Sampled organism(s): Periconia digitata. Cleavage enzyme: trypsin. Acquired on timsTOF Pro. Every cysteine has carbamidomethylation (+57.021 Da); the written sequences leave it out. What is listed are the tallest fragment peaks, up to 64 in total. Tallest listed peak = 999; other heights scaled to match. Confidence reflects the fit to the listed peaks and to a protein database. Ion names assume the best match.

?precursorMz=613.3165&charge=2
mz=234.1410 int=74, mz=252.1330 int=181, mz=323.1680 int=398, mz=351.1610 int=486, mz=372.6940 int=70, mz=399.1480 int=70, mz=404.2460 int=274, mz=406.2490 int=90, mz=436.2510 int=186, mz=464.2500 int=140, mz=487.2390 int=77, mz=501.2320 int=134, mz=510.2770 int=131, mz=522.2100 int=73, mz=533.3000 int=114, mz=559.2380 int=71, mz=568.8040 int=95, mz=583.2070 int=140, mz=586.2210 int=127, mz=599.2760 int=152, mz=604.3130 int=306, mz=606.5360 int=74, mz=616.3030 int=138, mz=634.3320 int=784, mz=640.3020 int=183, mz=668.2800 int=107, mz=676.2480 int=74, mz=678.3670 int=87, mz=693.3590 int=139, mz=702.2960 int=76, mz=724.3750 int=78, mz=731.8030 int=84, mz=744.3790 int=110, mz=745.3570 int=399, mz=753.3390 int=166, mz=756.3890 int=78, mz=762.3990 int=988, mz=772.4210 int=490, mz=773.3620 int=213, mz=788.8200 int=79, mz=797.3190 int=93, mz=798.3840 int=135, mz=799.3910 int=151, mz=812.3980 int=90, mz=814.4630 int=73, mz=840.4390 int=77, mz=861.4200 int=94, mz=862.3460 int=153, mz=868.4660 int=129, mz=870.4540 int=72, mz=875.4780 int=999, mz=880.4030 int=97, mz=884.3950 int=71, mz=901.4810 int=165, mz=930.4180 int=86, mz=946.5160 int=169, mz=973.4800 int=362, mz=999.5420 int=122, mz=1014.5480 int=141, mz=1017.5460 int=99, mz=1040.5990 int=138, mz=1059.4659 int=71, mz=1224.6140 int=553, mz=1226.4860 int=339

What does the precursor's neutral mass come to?
Multiplying (m/z − 1.00728) by 2 gives a neutral mass of 1224.618 Da.

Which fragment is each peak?
234.1410  y2
404.2460  y4
533.3000  y5
634.3320  y6
762.3990  y7
875.4780  y8
946.5160  y9
1017.5460  y10
351.1610  b4
464.2500  b5
693.3590  b7
744.3790  y7-18
745.3570  y7-17
372.6940  y7-18^2
999.5420  y10-18
861.4200  b9-18
252.1330  a3
323.1680  a4
436.2510  a5
604.3130  p-18^2

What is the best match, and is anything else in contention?
[-17.0265]-QPAALQTEGLSK
How sure: confident, 99%